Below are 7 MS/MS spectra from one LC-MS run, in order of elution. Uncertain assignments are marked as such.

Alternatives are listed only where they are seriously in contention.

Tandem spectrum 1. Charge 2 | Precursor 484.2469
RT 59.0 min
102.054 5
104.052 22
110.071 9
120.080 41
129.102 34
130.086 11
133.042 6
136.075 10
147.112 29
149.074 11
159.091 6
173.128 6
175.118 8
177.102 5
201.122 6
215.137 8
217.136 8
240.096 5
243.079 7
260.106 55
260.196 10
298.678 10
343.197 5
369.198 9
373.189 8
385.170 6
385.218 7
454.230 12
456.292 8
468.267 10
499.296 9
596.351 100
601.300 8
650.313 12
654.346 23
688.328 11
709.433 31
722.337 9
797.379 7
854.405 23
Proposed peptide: LGFGSYVD(-h2o)K [0.85]
Formula: C46H66N10O13 | Theoretical neutral mass: 966.4811 Da | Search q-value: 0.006
Peaks accounted for: 120.080 -> imm. F; 129.102 -> y1-H2O; 130.086 -> y1-NH3; 136.075 -> imm. Y; 147.112 -> y1; 343.197 -> y3; 650.313 -> y6; 797.379 -> y7; 854.405 -> y8

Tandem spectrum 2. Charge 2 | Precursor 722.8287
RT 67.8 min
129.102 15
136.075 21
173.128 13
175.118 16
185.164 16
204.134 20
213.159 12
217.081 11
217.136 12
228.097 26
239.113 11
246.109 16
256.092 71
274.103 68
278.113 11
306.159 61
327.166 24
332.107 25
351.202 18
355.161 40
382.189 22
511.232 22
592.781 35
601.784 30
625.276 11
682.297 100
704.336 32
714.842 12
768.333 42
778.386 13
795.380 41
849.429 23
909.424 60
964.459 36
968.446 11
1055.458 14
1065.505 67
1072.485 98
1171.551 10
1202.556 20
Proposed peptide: DGTVYNIGNC(cam)FGK [0.99]
Formula: C62H93N17O21S | Theoretical neutral mass: 1443.6453 Da | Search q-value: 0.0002
Peaks accounted for: 129.102 -> y1-H2O; 136.075 -> imm. Y; 204.134 -> y2; 246.109 -> a3; 256.092 -> b3-H2O; 274.103 -> b3; 278.113 -> int. YN; 351.202 -> y3; 355.161 -> b4-H2O; 511.232 -> y4; 625.276 -> y5; 682.297 -> y6; 795.380 -> y7; 909.424 -> y8; 1055.458 -> y9-NH3; 1072.485 -> y9; 1171.551 -> y10

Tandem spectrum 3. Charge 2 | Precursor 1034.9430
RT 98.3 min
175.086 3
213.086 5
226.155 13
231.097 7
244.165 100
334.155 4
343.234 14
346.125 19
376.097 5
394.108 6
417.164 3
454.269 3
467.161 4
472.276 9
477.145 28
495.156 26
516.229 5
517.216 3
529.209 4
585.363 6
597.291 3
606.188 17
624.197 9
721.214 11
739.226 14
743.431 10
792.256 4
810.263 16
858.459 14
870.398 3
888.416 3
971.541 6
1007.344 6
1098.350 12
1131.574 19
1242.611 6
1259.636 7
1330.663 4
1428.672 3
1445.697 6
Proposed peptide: C(pyrocam)SYTEDAQC(cam)IDGTIEVPK [0.70]
Peaks accounted for: 213.086 -> int. TE-H2O; 226.155 -> y2-H2O; 231.097 -> int. TE; 244.165 -> y2; 343.234 -> y3; 346.125 -> int. TED; 376.097 -> b3-H2O; 394.108 -> b3; 417.164 -> int. TEDA; 454.269 -> y4-H2O; 467.161 -> a4; 472.276 -> y4; 477.145 -> b4-H2O; 495.156 -> b4; 585.363 -> y5; 606.188 -> b5-H2O; 624.197 -> b5; 721.214 -> b6-H2O; 739.226 -> b6; 743.431 -> y7; 792.256 -> b7-H2O; 810.263 -> b7; 858.459 -> y8; 971.541 -> y9; 1098.350 -> b9; 1131.574 -> y10; 1242.611 -> y11-NH3; 1259.636 -> y11; 1330.663 -> y12; 1428.672 -> y13-NH3; 1445.697 -> y13

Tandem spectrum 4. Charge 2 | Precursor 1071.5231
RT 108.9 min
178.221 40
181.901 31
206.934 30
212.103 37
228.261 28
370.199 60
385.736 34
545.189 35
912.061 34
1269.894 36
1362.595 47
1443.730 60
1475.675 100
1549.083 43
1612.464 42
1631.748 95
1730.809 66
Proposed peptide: NPSIVGVLC(cam)TD(-h2o)SQGLNLGC(cam)R [0.20]; else NPSIVGVLC(cam)T(-h2o)DSQGLNLGC(cam)R [0.10]; else NPSIVGVLC(cam)TDS(-h2o)QGLNLGC(cam)R [0.05]
Too few site-determining ions to place the modification firmly.
Peaks accounted for for the first candidate: 212.103 -> b2; 1362.595 -> y12; 1475.675 -> y13; 1631.748 -> y15; 1730.809 -> y16

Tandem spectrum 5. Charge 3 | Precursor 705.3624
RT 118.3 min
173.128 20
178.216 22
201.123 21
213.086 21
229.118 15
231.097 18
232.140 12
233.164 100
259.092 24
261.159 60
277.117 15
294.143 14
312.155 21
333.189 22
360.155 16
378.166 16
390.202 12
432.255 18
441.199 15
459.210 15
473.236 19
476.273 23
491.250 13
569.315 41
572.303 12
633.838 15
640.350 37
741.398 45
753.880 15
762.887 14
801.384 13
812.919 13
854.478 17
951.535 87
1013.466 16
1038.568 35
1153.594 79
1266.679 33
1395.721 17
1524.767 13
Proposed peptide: LFETVEELS(fo)SPLTAHVTGR [0.85]
Formula: C93H148N24O32 | Theoretical neutral mass: 2113.0691 Da | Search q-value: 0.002
Peaks accounted for: 173.128 -> int. TV-CO; 201.123 -> int. TV; 213.086 -> int. ET-H2O; 229.118 -> int. VE; 231.097 -> int. ET; 232.140 -> y2; 233.164 -> a2; 259.092 -> int. EE; 261.159 -> b2; 277.117 -> int. FE; 333.189 -> y3; 360.155 -> int. FET-H2O; 378.166 -> int. FET; 390.202 -> b3; 432.255 -> y4; 459.210 -> int. ETVE; 473.236 -> b4-H2O; 476.273 -> y9^2+; 491.250 -> b4; 569.315 -> y5; 572.303 -> b5-H2O; 633.838 -> y12^2+; 640.350 -> y6; 741.398 -> y7; 753.880 -> y14-H2O^2+; 762.887 -> y14^2+; 854.478 -> y8; 951.535 -> y9; 1038.568 -> y10; 1153.594 -> y11; 1266.679 -> y12; 1395.721 -> y13; 1524.767 -> y14

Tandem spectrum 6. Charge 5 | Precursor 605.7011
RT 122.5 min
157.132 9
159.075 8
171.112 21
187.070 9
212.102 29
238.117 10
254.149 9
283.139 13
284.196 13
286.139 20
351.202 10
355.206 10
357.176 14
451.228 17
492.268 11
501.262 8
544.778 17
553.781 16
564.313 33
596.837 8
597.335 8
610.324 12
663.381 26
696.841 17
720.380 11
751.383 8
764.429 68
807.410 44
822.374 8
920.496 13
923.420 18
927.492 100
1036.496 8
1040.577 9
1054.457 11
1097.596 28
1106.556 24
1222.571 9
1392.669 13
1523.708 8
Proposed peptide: VADALTNAVAHVDDMPNALS(fo)ALSDLHAHK [0.40]
Peaks accounted for: 171.112 -> b2; 283.139 -> int. PNA; 286.139 -> b3; 355.206 -> y3; 357.176 -> b4; 492.268 -> y4; 501.262 -> y14^3+; 544.778 -> y10-H2O^2+; 553.781 -> y10^2+; 610.324 -> y11^2+; 696.841 -> b14^2+; 720.380 -> y6; 751.383 -> y14^2+; 807.410 -> y7; 920.496 -> y8; 923.420 -> y17-NH3^2+; 1106.556 -> y10; 1392.669 -> b14; 1523.708 -> b15

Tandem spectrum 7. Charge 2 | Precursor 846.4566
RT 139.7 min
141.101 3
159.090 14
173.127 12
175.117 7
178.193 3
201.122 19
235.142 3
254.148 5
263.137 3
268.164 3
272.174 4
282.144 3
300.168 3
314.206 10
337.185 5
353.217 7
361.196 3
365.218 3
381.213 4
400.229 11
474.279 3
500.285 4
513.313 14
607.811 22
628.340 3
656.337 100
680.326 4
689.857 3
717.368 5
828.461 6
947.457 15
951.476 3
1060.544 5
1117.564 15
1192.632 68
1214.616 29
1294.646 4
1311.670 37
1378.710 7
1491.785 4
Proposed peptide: TVLWPN(-nh3)GLSLDIPAGR [0.70]
Peaks accounted for: 159.090 -> imm. W; 173.127 -> a2; 175.117 -> y1; 201.122 -> b2; 314.206 -> b3; 400.229 -> y4; 500.285 -> b4; 513.313 -> y5; 628.340 -> y6; 689.857 -> y13^2+; 828.461 -> y8; 951.476 -> b9; 1192.632 -> y12; 1378.710 -> y13; 1491.785 -> y14

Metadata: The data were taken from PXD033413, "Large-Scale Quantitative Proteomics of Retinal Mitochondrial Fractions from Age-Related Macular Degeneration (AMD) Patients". Taxonomy: Homo sapiens. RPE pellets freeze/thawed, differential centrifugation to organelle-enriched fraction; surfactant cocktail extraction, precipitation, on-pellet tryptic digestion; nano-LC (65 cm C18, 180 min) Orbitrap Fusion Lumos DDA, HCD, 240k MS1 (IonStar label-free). Sample conditions: material: retinal pigment epithelium, organelle-enriched fraction; clinical group: early AMD (Minnesota Grading System stage 2). Digest: trypsin. Mass spectrometer: Orbitrap Fusion Lumos.